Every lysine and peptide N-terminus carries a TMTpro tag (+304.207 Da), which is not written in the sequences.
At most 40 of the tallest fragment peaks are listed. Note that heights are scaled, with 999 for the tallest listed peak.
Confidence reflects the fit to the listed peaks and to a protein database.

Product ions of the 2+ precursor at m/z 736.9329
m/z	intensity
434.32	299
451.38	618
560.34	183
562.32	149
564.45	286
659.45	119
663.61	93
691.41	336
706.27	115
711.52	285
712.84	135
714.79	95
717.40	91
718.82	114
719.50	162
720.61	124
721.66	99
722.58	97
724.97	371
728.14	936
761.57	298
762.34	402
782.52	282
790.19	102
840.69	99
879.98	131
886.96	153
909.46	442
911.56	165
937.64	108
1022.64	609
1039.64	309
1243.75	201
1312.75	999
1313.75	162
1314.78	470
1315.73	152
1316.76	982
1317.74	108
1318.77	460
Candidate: EQEAFIK - 99%
Modified residues: only the fixed ones
Share of listed intensity explained: 45%
Backbone bonds with an ion: 6 of 6
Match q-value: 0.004
Taxon: Drosophila melanogaster
Residues whose order the peaks leave open: none
Interpreted peaks:
451.38	y(1)
564.45	y(2)
711.52	y(3)
782.52	y(4)
911.56	y(5)
1039.64	y(6)
434.32	b(1)
562.32	b(2)
691.41	b(3)
762.34	b(4)
909.46	b(5)
1022.64	b(6)
728.14	prec-H2O 2+

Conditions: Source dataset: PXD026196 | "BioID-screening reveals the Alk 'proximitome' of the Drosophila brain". The specimen is from Drosophila melanogaster. The sample: material: larval brain; extract: streptavidin pull-down of biotinylated proteins. The peptides come from proteins digested with trypsin. The peptide ions were fragmented by CID; the mass spectrometer was Orbitrap Fusion Lumos. Fragment masses are of low resolution, good to about 0.5 m/z.